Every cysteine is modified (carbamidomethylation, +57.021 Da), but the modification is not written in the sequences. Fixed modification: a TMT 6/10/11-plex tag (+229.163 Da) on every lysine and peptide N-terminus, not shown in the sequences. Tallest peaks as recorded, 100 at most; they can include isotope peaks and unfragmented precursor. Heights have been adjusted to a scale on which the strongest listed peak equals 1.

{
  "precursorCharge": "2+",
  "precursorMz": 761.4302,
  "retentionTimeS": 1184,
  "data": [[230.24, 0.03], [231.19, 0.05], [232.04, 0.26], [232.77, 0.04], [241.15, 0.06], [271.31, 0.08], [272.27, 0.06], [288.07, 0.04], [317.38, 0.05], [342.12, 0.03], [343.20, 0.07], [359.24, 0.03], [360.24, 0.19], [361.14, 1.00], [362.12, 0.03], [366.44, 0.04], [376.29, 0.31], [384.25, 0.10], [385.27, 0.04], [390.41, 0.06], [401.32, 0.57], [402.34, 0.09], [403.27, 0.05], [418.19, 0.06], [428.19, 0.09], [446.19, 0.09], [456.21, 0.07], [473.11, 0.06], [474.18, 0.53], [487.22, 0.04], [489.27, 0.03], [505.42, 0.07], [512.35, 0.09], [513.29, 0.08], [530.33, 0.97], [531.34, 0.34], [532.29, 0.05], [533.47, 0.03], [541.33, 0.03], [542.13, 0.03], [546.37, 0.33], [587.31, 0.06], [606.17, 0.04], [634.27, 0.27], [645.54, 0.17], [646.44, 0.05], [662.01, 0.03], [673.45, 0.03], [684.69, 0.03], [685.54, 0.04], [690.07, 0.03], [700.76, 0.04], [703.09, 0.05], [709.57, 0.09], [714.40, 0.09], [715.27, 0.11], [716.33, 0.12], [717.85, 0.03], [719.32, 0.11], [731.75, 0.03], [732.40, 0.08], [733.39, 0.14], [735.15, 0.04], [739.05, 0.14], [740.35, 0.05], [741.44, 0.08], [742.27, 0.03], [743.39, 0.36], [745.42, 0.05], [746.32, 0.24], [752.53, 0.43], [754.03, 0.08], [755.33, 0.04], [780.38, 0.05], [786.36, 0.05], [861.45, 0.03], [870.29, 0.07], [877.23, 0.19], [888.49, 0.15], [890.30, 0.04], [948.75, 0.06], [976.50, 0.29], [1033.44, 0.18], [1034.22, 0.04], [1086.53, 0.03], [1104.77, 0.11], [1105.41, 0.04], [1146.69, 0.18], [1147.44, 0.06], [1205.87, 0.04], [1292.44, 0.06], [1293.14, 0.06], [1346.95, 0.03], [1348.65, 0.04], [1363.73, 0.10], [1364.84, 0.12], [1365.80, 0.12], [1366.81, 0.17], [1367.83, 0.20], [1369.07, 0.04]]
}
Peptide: STSEENVGIK (99%)
Modifications: only the fixed ones
Formula: C59[13C]8H114N14[15N]2O23
From protein: Glomulin (Glmn, Q8BZM1)
Precursor neutral mass: 1520.846 Da
Assigned peaks:
359.24 → y1-NH3
376.29 → y1
418.19 → b2
487.22 → b3-H2O
489.27 → y2
505.42 → b3
546.37 → y3
634.27 → b4
645.54 → y4
646.44 → y4 iso1
741.44 → y5-H2O
742.27 → y5-H2O iso1
745.42 → b5-H2O
752.53 → p-H2O²⁺
888.49 → y6
976.50 → b7
1033.44 → b8
1086.53 → y8-H2O
1104.77 → y8
1146.69 → b9

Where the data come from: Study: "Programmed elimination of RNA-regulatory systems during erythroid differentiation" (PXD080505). Species in the dataset: Homo sapiens and Mus musculus. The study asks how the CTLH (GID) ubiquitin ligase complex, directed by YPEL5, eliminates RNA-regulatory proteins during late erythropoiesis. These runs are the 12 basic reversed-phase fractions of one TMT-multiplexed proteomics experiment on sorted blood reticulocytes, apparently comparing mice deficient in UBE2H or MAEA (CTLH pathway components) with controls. The sample: material: sorted blood reticulocytes; method: TMT multiplexed, SPS-MS3 with FAIMS; fraction: BPRP fraction 10. Peptides were produced with trypsin as the protease. Fragmentation = CID. MS2 resolution: low (0.5 m/z tolerance).